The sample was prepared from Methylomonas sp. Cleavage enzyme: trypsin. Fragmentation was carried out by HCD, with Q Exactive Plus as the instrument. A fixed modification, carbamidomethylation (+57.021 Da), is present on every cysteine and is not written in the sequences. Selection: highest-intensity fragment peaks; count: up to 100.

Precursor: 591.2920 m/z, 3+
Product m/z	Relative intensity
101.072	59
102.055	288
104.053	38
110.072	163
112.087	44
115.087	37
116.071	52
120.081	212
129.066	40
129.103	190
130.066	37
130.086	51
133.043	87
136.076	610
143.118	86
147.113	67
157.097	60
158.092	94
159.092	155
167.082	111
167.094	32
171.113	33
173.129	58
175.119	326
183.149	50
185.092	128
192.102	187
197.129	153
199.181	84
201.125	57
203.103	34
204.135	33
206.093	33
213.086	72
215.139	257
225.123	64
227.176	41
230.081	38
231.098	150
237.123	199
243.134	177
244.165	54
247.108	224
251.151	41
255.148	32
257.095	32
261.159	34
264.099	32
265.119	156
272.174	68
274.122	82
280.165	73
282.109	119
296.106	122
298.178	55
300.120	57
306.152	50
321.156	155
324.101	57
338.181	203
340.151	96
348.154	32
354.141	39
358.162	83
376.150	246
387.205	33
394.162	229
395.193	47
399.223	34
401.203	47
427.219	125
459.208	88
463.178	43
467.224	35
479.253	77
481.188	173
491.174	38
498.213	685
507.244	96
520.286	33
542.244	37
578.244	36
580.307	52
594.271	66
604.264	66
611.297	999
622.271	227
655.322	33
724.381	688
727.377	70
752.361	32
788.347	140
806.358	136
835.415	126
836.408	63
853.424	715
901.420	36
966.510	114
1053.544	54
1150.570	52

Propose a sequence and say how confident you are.
YTEIDPSIEIICYR
Probability: 99%

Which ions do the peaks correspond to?
Imm-E (102.055), Imm-R-17 (112.087), Imm-C(cam) (133.043), Imm-Y (136.076), internal PS-28 (157.097), y(1)-17 (158.092), internal PS-18 (167.082), internal SI-28 (173.129), y(1) (175.119), internal PS (185.092), internal II-28 (199.181), internal SI (201.125), internal TE-28 (203.103), internal DP (213.086), internal EI-28 (215.139), internal EI-18 (225.123), internal II (227.176), internal TE (231.098), a(2) (237.123), internal EI (243.134), b(2)-18 (247.108), b(2) (265.119), internal IC (274.122), internal PSI-18 (280.165), internal DPS-18 (282.109), internal CY-28 (296.106), internal PSI (298.178), internal DPS (300.120), y(4)^2 (306.152), y(2)-17 (321.156), internal CY (324.101), y(2) (338.181), internal EID-18 (340.151), internal EID (358.162), b(3)-18 (376.150), internal IIC (387.205), b(3) (394.162), y(6)^2 (427.219), internal TEID (459.208), a(4) (479.253), y(3)-17 (481.188), y(3) (498.213), b(4) (507.244), y(4)-17 (594.271), b(5)-18 (604.264), y(4) (611.297), b(5) (622.271), y(5) (724.381), b(7)-18 (788.347), b(7) (806.358), y(6)-18 (835.415), y(6) (853.424), y(7) (966.510), y(8) (1053.544)

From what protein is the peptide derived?
Pyrophosphate--fructose 6-phosphate 1-phosphotransferase (pfp, Q3KSV5, Methylomonas methanica), residues 30 to 43 (shared; other genes: 1).